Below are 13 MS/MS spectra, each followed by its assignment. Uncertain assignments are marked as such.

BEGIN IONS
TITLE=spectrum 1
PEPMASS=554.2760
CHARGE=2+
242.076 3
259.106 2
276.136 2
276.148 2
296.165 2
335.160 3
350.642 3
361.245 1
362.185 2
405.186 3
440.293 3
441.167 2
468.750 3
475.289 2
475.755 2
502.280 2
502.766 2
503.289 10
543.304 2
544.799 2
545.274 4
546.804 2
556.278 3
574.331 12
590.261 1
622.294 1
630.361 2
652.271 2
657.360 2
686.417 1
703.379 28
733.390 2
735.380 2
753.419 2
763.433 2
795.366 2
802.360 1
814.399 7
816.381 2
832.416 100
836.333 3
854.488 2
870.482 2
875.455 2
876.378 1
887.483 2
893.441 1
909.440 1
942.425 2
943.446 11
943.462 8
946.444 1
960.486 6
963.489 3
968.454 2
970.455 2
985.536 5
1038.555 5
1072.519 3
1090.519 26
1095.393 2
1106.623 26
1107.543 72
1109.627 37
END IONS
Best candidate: FQEEAK[+86.0368]NR (probable, 90%)
Modified residues: hydroxyisobutyrylation on K6
Peak annotations: y3 +K[+86.0368]NR 503.289, y4 +A 574.331, y5 +E 703.379, y6 +E 832.416, y7 +Q 960.486, b2 +FQ 276.136, y6-H2O 814.399, y7-NH3 943.446, b2-NH3 259.106, b6-NH3 802.360, p-H2O++ 545.274, p 1107.543

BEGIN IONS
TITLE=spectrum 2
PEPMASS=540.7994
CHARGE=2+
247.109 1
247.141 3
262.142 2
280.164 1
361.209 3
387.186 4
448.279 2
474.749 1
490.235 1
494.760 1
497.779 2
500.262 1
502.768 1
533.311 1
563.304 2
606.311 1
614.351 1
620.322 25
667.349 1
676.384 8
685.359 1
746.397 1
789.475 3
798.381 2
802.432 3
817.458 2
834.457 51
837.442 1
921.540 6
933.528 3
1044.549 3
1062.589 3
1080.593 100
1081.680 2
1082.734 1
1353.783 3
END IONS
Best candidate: FVK[+86.0368]GDISTK (probable, 90%)
Modified residues: hydroxyisobutyrylation on K3
Peak annotations: y4 448.279, y5 +D 563.304, y6 +G 620.322, y7 +K[+86.0368] 834.457, y8 +V 933.528, b2 +FV 247.141, b6 746.397, p 1080.593, int K[+86.0368]GD 387.186

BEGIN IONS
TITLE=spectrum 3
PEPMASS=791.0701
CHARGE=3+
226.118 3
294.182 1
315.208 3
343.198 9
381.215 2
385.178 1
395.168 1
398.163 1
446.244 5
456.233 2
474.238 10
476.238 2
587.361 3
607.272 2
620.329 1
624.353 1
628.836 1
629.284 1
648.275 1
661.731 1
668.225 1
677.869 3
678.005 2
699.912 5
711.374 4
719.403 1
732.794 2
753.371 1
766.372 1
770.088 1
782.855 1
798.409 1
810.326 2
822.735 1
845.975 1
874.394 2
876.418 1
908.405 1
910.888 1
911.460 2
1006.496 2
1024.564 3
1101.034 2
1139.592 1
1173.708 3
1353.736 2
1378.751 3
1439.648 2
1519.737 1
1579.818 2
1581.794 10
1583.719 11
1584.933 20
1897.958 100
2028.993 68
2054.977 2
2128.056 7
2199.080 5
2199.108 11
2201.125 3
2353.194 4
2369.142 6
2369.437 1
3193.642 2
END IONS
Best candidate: ATAVMPDGQFK[+86.0368]DISLSEYKGK (possible, 40%)
Peak annotations: y6 711.374, y9 +ISL 1024.564, y10 +D 1139.592, y11 +K[+86.0368] 1353.736, y16 1897.958, y17 +M 2028.993, y18 +V 2128.056, y19 +A 2199.108, b4 343.198, b5 +M 474.238, y3-NH3 315.208, y17-NH3++ 1006.496, b3-H2O 226.118, b5-H2O 456.233, a5 446.244

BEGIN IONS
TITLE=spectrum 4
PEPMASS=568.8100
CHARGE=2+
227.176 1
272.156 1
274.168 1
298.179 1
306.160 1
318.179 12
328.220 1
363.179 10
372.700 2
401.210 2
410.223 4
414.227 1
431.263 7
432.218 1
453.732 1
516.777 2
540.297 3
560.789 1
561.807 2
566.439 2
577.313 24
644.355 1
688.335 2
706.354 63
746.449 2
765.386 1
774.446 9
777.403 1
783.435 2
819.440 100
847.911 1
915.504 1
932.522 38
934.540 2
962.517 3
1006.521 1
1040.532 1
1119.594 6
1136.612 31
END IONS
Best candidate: GFILEK[+86.0368]GMR (probable, 90%)
Modified residues: hydroxyisobutyrylation on K6
Peak annotations: y2 +MR 306.160, y3 +G 363.179, y4 +K[+86.0368] 577.313, y5 +E 706.354, y6 +L 819.440, y6++ 410.223, y7 +I 932.522, y8++ +F 540.297, b3 +GFI 318.179, b4 +L 431.263, b6 +EK[+86.0368] 774.446, y5-H2O 688.335, y7-NH3 915.504, a6 746.449, p 1136.612, int IL 227.176

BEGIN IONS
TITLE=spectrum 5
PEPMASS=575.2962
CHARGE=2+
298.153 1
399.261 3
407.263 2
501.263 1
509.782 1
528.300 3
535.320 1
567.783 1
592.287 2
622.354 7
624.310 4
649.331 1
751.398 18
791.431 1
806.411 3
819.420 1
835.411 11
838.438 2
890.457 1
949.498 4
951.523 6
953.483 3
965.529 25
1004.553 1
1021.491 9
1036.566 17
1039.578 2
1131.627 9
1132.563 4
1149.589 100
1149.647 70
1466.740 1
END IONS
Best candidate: KWWEMK[+86.0368]R (unlikely, 35%)
Peak annotations: y4 649.331, y5 +W 835.411, y6 +W 1021.491, b3 +KWW 501.263, b2-NH3 298.153, p 1149.589

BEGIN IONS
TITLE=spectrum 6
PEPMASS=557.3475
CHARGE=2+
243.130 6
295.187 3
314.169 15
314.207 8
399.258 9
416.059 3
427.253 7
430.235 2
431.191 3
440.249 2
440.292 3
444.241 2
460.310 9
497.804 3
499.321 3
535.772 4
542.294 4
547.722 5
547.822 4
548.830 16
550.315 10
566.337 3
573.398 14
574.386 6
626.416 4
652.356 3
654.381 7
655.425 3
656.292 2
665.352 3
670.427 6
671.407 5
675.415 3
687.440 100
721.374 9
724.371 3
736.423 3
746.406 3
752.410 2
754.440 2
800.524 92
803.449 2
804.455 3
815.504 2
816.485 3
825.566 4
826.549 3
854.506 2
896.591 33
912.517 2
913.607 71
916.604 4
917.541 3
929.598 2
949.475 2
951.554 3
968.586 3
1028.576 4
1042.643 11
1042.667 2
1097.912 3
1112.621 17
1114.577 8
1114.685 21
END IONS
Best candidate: AEILNLVK[+86.0368]K (possible, 55%); else AEILNLVKK[+86.0368] (unlikely, 35%)
Same sequence; the site is what is uncertain.
Peak annotations, assuming the first: y3 +VK[+86.0368]K 460.310, y4 +L 573.398, y5 +N 687.440, y6 +L 800.524, y7 +I 913.607, y8 +E 1042.643, b3 +AEI 314.169, b4 +L 427.253, b6 +NL 654.381, y7-NH3 896.591, b7-NH3 736.423, a4 399.258, p-NH3++ 548.830, int VK[+86.0368] 314.207

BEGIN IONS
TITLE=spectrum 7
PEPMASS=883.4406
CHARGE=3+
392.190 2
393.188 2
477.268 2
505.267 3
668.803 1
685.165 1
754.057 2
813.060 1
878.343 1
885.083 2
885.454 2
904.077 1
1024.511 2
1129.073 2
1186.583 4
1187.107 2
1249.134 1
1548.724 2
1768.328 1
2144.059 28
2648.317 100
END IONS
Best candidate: YLDIPK[+86.0368]M[+15.9949]LDAEDIVNTARPDEK (unlikely, 25%)
Peak annotations: y18 2144.059, y19++ +I 1129.073, y20++ +D 1186.583, b4 505.267, b20++ 1187.107, a4 477.268, p 2648.317

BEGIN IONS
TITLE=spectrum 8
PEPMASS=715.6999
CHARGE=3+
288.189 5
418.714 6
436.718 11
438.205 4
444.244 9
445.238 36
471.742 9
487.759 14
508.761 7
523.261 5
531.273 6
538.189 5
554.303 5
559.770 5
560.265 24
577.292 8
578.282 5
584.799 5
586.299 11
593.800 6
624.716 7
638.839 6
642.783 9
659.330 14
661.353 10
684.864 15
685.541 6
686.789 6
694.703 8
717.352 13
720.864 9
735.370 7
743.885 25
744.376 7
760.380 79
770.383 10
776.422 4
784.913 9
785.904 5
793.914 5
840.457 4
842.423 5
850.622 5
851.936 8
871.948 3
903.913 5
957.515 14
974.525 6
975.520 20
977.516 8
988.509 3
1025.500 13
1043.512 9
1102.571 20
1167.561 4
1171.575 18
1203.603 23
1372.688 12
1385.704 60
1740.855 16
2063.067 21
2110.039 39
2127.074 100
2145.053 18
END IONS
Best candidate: M[+15.9949]TTVHAITATQK[+86.0368]TVDGPSGK (possible, 40%)
Peak annotations: y5 445.238, y6 +D 560.265, y7 +V 659.330, y8 +T 760.380, y9++ +K[+86.0368] 487.759, y10 +Q 1102.571, b7 770.383, b9++ +TA 471.742, b10 +T 1043.512, b11 +Q 1171.575, b12 +K[+86.0368] 1385.704, b13++ +T 743.885, y11-NH3++ 593.800, b10-H2O 1025.500, b13-NH3++ 735.370, b15-NH3++ 842.423, b16-NH3 1740.855, int TQK[+86.0368] 444.244

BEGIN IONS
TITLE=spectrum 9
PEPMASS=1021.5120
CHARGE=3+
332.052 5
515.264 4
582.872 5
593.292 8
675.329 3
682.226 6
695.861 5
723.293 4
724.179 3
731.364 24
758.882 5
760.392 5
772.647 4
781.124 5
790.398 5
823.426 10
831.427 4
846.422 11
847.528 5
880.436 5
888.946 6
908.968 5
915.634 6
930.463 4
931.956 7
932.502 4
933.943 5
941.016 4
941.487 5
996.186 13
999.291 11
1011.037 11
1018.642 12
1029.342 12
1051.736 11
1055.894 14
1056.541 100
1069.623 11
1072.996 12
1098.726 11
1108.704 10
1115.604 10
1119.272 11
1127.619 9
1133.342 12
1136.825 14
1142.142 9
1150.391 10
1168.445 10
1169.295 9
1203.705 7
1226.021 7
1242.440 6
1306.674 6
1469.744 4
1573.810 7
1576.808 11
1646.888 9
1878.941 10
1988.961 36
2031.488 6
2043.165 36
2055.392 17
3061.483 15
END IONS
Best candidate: unassigned

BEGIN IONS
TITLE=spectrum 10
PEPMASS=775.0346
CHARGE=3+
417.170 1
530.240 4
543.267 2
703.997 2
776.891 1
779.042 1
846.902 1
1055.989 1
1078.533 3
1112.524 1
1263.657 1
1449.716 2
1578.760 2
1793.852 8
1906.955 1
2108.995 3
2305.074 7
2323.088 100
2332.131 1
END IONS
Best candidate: VDSDITNEADGKPQTFDK[+86.0368]EK (unlikely, 35%)
Peak annotations: y8 1078.533, y10 +GK 1263.657, y12 +AD 1449.716, y13 +E 1578.760, y14++ +N 846.902, y15 +T 1793.852, y16 +I 1906.955, y18 +SD 2108.995, y19++ +D 1112.524, b4 417.170, b5 +I 530.240, p 2323.088

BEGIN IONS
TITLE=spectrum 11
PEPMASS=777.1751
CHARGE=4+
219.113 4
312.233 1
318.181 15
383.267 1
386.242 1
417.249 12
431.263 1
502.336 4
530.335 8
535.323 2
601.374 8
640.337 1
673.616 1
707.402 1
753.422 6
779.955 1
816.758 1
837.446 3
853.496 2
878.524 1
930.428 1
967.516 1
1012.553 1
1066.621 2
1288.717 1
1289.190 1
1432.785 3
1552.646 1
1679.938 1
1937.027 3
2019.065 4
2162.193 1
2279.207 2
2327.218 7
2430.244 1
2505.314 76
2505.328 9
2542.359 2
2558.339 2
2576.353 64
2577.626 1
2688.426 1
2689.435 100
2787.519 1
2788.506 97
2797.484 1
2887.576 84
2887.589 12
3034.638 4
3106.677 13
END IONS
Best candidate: AFVVLAPEFLSHDRDQLTK[+86.0368]VLQEHVK (possible, 40%)
Peak annotations: y5 640.337, y6 +L 753.422, y8 +K[+86.0368]V 1066.621, y13 1679.938, y16 +SHD 2019.065, y18 +FL 2279.207, y20 +PE 2505.314, y21 +A 2576.353, y22 +L 2689.435, y23 +V 2788.506, y24 +V 2887.576, y25 +F 3034.638, b2 +AF 219.113, b3 +V 318.181, b4 +V 417.249, b5 +L 530.335, b6 +A 601.374, y21-H2O 2558.339, b22-NH3++ 1289.190, a5 502.336, int VVLA 383.267

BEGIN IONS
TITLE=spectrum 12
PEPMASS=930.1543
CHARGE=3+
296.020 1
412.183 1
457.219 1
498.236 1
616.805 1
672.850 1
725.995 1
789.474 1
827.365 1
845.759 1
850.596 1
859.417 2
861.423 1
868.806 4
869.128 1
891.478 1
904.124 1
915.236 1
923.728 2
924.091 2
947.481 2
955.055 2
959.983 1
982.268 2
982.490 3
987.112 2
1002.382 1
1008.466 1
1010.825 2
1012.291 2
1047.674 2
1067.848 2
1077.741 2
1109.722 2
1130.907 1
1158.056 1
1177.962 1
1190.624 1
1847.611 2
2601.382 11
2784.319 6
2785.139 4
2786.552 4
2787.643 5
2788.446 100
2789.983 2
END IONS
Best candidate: DAPQSK[+86.0368]FFQPVLKPM[+15.9949]LPPDAFQGK (possible, 40%)
Peak annotations: y8 859.417, y12++ 672.850, y16++ 891.478, b4 412.183, b10++ 616.805

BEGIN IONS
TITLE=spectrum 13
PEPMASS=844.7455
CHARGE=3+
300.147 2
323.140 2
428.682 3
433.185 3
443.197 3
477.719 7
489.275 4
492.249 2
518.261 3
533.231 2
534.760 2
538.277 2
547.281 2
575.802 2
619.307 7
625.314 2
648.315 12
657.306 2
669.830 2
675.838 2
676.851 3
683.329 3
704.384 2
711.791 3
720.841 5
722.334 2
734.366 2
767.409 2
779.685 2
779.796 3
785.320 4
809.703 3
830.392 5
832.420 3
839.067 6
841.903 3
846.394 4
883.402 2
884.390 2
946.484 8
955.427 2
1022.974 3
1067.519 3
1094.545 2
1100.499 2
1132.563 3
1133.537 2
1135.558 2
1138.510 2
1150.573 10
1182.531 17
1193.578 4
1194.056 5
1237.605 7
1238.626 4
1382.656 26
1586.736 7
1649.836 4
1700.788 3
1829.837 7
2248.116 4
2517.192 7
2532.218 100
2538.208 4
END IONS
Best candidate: GDRDDGPAVAIDLSGFNEK[+86.0368]NDLK (probable, 85%)
Modified residues: hydroxyisobutyrylation on K19
Peak annotations: y7 946.484, y8++ +F 547.281, y9 +G 1150.573, y10 +S 1237.605, y10++ 619.307, y14 1649.836, b9 883.402, b10++ +A 477.719, b11 +I 1067.519, b12 +D 1182.531, b13++ +L 648.315, b14 +S 1382.656, b16 +GF 1586.736, b17 +N 1700.788, b18 +E 1829.837, y8-H2O++ 538.277, y9-H2O 1132.563, y9-NH3 1133.537, b17-H2O++ 841.903, p-NH3+++ 839.067, p 2532.218

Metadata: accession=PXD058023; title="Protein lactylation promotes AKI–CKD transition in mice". Sample from Mus musculus. The peptides come from proteins digested with trypsin. Note that the instrument was timsTOF Pro. Multiply charged fragments may be listed at their singly charged m/z, since the data were charge-deconvoluted.